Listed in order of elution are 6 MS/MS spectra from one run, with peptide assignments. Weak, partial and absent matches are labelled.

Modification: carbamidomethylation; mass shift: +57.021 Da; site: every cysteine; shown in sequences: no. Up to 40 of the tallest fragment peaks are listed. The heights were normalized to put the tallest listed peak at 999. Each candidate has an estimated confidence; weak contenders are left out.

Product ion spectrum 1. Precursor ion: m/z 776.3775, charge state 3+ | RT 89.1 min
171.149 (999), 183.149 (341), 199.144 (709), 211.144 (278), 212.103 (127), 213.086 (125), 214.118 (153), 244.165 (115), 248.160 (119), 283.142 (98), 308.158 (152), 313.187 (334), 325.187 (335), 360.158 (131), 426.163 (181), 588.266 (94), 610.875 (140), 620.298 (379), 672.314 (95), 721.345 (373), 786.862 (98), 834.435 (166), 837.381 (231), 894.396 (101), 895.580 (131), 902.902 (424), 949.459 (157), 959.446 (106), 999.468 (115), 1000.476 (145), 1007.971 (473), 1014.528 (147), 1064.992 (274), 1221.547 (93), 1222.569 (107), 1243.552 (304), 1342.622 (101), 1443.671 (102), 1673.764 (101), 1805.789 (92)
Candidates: not identified

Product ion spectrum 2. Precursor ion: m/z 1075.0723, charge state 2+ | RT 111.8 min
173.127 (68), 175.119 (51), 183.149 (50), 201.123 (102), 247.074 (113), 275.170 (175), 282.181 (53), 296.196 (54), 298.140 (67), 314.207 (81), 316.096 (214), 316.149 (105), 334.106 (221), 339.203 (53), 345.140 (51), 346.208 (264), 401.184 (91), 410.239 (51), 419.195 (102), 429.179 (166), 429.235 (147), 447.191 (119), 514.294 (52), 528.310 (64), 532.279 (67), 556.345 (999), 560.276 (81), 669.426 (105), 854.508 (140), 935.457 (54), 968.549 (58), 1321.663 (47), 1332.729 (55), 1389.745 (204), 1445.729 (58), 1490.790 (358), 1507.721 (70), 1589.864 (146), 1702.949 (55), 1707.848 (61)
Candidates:
1. MDSILVTGN(-17.03)GPLNGQIPIAGAK [medium, 70%]
2. anything else [very low, 30%]
Fragment annotation: 556.345 is y6, 1490.790 is y16, 346.208 is y4, 334.106 is b3, 316.096 is b3-18, 1389.745 is y15, 275.170 is y3, 429.179 is b4-18, 429.235 is internal-DSIL, 1589.864 is y17, 854.508 is y9, 447.191 is b4, 247.074 is b2, 316.149 is internal-DSI, 669.426 is y7, 419.195 is a4, 201.123 is y2-17, 314.207 is internal-SIL, 560.276 is b5, 298.140 is internal-DSI-18, 532.279 is a5, 968.549 is y10, 1332.729 is y14, 1702.949 is y18, 296.196 is internal-SIL-18, 282.181 is internal-PIA, 339.203 is internal-QIP, 410.239 is internal-PIAGA

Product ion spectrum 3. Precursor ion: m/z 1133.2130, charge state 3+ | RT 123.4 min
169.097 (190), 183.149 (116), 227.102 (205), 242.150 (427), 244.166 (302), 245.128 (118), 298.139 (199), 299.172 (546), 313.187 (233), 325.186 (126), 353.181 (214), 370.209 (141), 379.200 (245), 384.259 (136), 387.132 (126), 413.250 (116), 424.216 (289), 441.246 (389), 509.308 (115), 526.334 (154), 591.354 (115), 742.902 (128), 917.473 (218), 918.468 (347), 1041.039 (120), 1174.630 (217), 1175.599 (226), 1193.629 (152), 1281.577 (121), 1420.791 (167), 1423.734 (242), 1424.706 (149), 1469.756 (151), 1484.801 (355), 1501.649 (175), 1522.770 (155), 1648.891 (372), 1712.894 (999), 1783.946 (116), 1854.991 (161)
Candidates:
1. APECTTENFGPIGTGPFVVTEFKPN(+0.98)DVITMK [fairly high, 85%]
2. anything else [very low, 15%]
Chemical formula: C152H233N35O49S2 | Intensity explained: 27%
Fragment annotation: 918.468 is y8, 379.200 is y3, 1423.734 is y12, 1175.599 is y10-18, 1174.630 is y22^2, 298.139 is b3, 169.097 is b2, 1522.770 is y13, 1193.629 is y10, 325.186 is internal-GPIG, 387.132 is internal-PEC, 1041.039 is y19^2, 591.354 is y5

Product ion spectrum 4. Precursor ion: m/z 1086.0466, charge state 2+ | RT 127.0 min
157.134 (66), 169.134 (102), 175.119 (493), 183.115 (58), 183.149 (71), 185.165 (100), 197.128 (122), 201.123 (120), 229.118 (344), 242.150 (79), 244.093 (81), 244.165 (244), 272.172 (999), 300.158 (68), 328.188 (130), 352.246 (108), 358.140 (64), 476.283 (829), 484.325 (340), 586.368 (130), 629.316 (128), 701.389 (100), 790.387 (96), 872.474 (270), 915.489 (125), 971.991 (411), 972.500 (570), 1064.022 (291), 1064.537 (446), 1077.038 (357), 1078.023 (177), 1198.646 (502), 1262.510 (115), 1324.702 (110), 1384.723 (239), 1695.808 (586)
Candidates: unassigned

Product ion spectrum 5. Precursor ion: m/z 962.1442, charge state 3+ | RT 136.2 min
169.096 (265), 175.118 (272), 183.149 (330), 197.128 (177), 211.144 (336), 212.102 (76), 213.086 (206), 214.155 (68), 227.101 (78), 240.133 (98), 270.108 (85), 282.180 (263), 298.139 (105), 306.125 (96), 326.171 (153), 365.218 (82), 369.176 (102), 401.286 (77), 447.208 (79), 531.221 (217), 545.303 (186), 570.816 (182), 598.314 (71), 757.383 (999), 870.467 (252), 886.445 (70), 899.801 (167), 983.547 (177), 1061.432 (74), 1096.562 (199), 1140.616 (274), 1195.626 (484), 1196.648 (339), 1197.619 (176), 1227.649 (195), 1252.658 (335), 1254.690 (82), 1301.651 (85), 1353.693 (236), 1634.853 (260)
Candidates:
1. M(+15.99)WLDMEGVTAVPLATGPDLLPDVEAAR picked at isotope +1 [medium, 75%]
2. MWLDM(+15.99)EGVTAVPLATGPDLLPDVEAAR picked at isotope +1 [very low, 10%]
The peaks do not settle the modification site.
Fragment annotation (first sequence): 757.383 is y7, 1195.626 is y11, 211.144 is internal-PL, 1252.658 is y12, 183.149 is internal-PL-28, 175.118 is y1, 282.180 is internal-PLA, 1634.853 is y16, 870.467 is y8, 1353.693 is y13, 213.086 is internal-PD, 545.303 is y5, 197.128 is internal-VP, 983.547 is y9, 326.171 is internal-PDL, 306.125 is a2, 270.108 is internal-GPD, 447.208 is b3, 1061.432 is b9-18, 598.314 is y11^2

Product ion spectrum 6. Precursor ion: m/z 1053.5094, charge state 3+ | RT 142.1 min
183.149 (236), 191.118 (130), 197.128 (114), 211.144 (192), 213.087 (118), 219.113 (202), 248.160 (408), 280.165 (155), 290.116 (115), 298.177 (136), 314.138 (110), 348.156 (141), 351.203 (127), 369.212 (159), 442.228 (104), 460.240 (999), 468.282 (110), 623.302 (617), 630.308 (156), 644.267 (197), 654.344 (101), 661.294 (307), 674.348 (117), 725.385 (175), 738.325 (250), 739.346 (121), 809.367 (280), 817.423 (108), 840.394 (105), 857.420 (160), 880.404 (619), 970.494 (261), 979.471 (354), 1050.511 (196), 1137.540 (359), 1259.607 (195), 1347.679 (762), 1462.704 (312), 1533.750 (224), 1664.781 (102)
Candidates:
1. FAEAGANPVITMGFAM(+15.99)ADPLSAVAADYPDTK picked at isotope +1 [low, 60%]
2. FAEAGANPVITM(+15.99)GFAMADPLSAVAADYPDTK picked at isotope +1 [very low, 30%]
The peaks do not settle the modification site.
Fragment annotation (first sequence): 460.240 is y4, 1347.679 is y13, 880.404 is y8, 623.302 is y5, 248.160 is y2, 1137.540 is y11, 979.471 is y9, 1462.704 is y14, 661.294 is b7, 809.367 is y7, 970.494 is b10, 738.325 is y6, 183.149 is internal-PL-28, 1533.750 is y15, 219.113 is b2, 644.267 is b7-17, 1050.511 is y10, 1259.607 is b13, 211.144 is internal-PL, 857.420 is b9, 369.212 is internal-PLSA, 280.165 is internal-PLS-18, 348.156 is b3, 298.177 is internal-PLS, 191.118 is a2, 213.087 is internal-DP, 674.348 is y13^2, 290.116 is internal-TMG, 197.128 is internal-PV, 468.282 is internal-PLSAV, 840.394 is b9-17, 442.228 is y4-18

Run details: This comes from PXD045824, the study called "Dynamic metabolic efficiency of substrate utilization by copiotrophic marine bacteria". The study's record names Alteromonas macleodii and Ruegeria pomeroyi DSS-3. Two copiotrophic marine bacteria, Ruegeria pomeroyi DSS-3 and Alteromonas macleodii MIT1002, were grown in batch culture on glucose, acetate, or both at equal carbon equivalents. Growth, uptake, respiration and gene and protein expression were followed through the growth cycle to understand determinants of bacterial growth and carbon use efficiency. Proteomes of biological triplicates were measured by label-free LC-MS/MS. Digestion enzyme: trypsin. Instrument of acquisition: Orbitrap Fusion.